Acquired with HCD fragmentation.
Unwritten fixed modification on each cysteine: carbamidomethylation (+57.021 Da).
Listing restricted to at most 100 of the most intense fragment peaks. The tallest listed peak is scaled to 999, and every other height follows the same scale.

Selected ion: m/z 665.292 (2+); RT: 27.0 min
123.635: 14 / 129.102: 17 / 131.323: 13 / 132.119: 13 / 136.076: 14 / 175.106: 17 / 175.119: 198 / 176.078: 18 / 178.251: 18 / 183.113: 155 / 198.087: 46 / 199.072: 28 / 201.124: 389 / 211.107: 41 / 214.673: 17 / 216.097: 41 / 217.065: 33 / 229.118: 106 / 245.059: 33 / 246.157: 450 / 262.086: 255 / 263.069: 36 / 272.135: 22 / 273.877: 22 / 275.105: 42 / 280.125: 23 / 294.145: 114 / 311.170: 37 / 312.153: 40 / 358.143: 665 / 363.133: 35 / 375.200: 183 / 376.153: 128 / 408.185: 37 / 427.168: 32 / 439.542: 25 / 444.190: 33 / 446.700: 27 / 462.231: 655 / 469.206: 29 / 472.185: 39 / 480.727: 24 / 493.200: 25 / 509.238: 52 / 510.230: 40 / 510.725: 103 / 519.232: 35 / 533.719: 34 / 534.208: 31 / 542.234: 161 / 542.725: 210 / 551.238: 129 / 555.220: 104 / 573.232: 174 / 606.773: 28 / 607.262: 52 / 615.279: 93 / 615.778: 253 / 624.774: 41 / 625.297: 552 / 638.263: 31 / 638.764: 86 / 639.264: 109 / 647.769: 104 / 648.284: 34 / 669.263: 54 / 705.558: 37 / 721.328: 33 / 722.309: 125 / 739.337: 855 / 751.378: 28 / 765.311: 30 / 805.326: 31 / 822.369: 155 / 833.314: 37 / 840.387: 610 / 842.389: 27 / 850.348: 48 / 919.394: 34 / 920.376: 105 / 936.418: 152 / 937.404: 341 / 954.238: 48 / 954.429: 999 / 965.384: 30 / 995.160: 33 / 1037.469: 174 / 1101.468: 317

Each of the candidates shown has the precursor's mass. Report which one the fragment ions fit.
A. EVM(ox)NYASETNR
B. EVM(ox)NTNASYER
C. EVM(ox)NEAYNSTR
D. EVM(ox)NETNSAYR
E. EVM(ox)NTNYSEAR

Chosen: E (EVM(ox)NTNYSEAR).

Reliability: high, 99%
Labelled peaks: 136.076: imm. Y; 175.119: y1; 198.087: int NT-H2O; 201.124: a2; 211.107: b2-H2O; 216.097: int NT; 229.118: b2; 246.157: y2; 262.086: int M(ox)N; 312.153: b3-CH4SO; 358.143: b3-H2O; 363.133: int M(ox)NT; 375.200: y3; 376.153: b3; 462.231: y4; 469.206: y8-NH3++; 472.185: b4-H2O; 542.234: y9-H2O++; 542.725: y9-NH3++; 551.238: y9++; 573.232: b5-H2O; 625.297: y5; 721.328: y6-H2O; 722.309: y6-NH3; 739.337: y6; 822.369: y7-H2O; 840.387: y7; 850.348: b7-H2O; 936.418: y8-H2O; 937.404: y8-NH3; 954.429: y8; 1037.469: y9-CH4SO; 1101.468: y9